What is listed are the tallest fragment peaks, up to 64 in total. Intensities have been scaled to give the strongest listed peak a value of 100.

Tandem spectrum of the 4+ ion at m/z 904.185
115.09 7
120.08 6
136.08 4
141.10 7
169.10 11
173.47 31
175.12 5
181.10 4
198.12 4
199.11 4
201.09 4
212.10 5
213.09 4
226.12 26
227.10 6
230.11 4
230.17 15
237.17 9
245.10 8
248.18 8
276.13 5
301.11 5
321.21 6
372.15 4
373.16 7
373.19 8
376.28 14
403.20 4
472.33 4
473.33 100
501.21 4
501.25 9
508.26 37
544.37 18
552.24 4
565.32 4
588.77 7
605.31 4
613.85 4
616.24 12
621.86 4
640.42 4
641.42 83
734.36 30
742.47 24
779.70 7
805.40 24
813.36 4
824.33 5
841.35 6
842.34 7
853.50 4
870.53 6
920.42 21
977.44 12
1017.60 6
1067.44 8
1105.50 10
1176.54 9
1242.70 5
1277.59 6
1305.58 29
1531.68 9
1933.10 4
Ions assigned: y2 473.33, y4 641.42, b2 508.26, b4 734.36, b10 1305.58, int. PQ 226.12, y5 742.47, b5 805.40, b6 920.42, y3 544.37, cleaved tag 230.17, y1 376.28, b7 977.44, int. PM(ox)QQD 616.24, int. PA 169.10, b8 1105.50, int. PQFQ 501.25, b9 1176.54, b12 1531.68, y2++ 237.17, int. PQF 373.19, int. PM(ox) 245.10, int. PM(ox)Q 373.16, int. PA-CO 141.10, y7 1017.60, imm(F) 120.08, y6 870.53, int. PE 227.10, y4++ 321.21, a10 1277.59, int. N(deam)GQ 301.11, int. QT-H2O 212.10, int. QF 276.13, y9 1242.70, int. DP 213.09, int. PM(ox)QQ 501.21, int. QQD 372.15, int. PQ-CO 198.12, int. QT 230.11, int. TP 199.11, b3 605.31, int. TP-H2O 181.10, imm(Y) 136.08, y9++ 621.86, y6-NH3 853.50, int. EA 201.09
Putative peptide: (tmt)-YDPEAN(deam)GQAEPEPM(ox)QQDGPAPQFQTPAPK(tmt), probability 99%
Modified residues: a TMT 6/10/11-plex tag on the N-terminus, deamidation on N6, oxidation on M14 and a TMT 6/10/11-plex tag on K29; Formula: C152[13C]8H239N37[15N]2O54S; Bonds covered: 18 of 28; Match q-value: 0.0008; Organism: Chaetomium thermophilum; Neutral mass: 3612.711 Da; Order taken from the database: Y1-D2, P11-E12, P13-A20, P21-Q22

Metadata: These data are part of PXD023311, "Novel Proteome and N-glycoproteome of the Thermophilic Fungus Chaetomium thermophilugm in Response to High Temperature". The sample was taken from Thermochaetoides thermophila. Sample conditions: strain: CGMCC 3.17990; material: mycelium; medium: CCM medium; time: 3 days growth; temperature: 30, 50 and 55 °C mixed in one TMT set; fraction: 1. The proteins were cleaved with trypsin. Instrument: Q Exactive Plus, HCD.